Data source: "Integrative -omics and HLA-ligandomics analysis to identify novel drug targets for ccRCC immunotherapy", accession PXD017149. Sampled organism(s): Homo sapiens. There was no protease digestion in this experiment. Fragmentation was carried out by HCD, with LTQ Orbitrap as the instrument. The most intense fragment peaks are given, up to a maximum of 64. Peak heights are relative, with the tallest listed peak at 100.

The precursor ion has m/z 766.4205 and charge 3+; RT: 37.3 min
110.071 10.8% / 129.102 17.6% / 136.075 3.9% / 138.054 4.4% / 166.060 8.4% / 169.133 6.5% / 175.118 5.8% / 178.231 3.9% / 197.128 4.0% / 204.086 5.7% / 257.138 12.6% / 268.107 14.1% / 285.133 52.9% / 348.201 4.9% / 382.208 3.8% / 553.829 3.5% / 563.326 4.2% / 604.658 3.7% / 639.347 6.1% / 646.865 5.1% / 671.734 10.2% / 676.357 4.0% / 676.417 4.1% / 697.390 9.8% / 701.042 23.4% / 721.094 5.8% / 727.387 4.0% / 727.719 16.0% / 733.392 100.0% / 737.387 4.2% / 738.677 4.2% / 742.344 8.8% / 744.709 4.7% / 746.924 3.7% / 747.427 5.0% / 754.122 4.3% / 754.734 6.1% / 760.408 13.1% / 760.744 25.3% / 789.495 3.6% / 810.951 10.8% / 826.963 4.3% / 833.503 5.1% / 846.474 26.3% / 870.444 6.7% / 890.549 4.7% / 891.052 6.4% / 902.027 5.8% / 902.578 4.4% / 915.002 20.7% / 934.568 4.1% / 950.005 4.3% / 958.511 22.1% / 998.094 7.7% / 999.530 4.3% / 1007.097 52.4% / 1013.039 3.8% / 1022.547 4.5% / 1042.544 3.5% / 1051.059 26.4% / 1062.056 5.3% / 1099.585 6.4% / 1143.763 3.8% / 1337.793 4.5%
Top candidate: VPGQSHAQVTWHKRGGSLPVR (very high, 99%)
PTMs: none
Formula: C101H161N35O27
Theoretical neutral mass: 2296.2301 Da
Bonds covered: 12 of 20
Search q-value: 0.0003
Source protein: Basement membrane-specific heparan sulfate proteoglycan core protein (HSPG2, P98160)
Protein positions: 2364-2384
Observed mass: 2296.240 Da
Residues whose order the peaks leave open: H12-V20
Peaks accounted for:
* 175.118 = y1
* 553.829 = y10^2+
* 646.865 = y11^2+
* 697.390 = y12^2+
* 746.924 = y13^2+
* 810.951 = y14^2+
* 846.474 = y15^2+
* 915.002 = y16^2+
* 958.511 = y17^2+
* 1022.547 = y18^2+
* 1051.059 = y19^2+
* 701.042 = y19^3+
* 1099.585 = y20^2+
* 733.392 = y20^3+
* 197.128 = b2
* 382.208 = b4
* 1062.056 = b20^2+
* 950.005 = y17-NH3^2+
* 1042.544 = y19-NH3^2+
* 169.133 = a2
* 760.408 = precursor-H2O^3+
* 760.744 = precursor-NH3^3+
* 110.071 = imm H
* 747.427 = y13^2+ M+1